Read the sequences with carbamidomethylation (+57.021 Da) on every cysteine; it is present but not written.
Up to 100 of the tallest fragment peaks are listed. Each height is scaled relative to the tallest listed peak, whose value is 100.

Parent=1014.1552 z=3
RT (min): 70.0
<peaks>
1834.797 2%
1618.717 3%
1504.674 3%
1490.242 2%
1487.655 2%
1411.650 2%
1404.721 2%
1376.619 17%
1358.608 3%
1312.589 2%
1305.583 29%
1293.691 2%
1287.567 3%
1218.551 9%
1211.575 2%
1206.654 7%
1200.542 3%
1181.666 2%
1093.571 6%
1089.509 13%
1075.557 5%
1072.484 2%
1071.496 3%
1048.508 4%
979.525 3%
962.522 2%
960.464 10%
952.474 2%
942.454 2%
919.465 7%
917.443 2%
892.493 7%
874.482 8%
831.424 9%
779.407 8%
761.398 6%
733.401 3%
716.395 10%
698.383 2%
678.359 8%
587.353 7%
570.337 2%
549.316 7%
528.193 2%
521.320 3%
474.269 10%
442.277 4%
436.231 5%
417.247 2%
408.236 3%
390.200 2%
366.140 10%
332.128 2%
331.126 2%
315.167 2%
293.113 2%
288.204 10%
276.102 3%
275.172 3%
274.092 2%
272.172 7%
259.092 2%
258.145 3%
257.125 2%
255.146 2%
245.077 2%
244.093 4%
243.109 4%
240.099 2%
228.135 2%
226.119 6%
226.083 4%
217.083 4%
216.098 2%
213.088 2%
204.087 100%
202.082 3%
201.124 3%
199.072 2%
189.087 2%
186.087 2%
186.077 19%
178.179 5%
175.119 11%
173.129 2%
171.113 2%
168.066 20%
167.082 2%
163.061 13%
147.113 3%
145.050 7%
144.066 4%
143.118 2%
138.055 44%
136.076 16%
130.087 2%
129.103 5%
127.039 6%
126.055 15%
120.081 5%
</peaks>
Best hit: AVQHLQ(+0.98)TISNLSENQASEEEDELGELR
Reliability: 0.99
Modified residues: deamidation on Q6 | Chemical formula: C125H202N36O52 | Precursor mass error: +5.6 ppm | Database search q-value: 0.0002 | Protein: Protein phosphatase 1 regulatory subunit 1B (Ppp1r1b, Q60829) | Position in protein: 81-107 | Species: Mus musculus
Interpreted peaks:
175.119: y1
288.204: y2
417.247: y3
474.269: y4
587.353: y5
716.395: y6
831.424: y7
960.464: y8
1089.509: y9
1218.551: y10
1305.583: y11
1376.619: y12
1504.674: y13
1618.717: y14
1834.797: y16
171.113: b2
436.231: b4
549.316: b5
678.359: b6
779.407: b7
892.493: b8
979.525: b9
1093.571: b10
1206.654: b11
1293.691: b12
698.383: y6-H2O
942.454: y8-H2O
1071.496: y9-H2O
1072.484: y9-NH3
1200.542: y10-H2O
1287.567: y11-H2O
1358.608: y12-H2O
1487.655: y13-NH3
761.398: b7-H2O
874.482: b8-H2O
1075.557: b10-H2O
1404.721: b13-H2O
143.118: a2
408.236: a4
521.320: a5
315.167: ISN internal
331.126: SEN internal

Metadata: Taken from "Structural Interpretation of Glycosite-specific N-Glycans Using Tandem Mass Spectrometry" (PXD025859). Sample conditions: organism: Mus musculus; material: brain; treatment: untreated; extract: MAX glycopeptide enrichment. For digestion, trypsin was used. Spectra were recorded on Orbitrap Fusion Lumos using HCD fragmentation.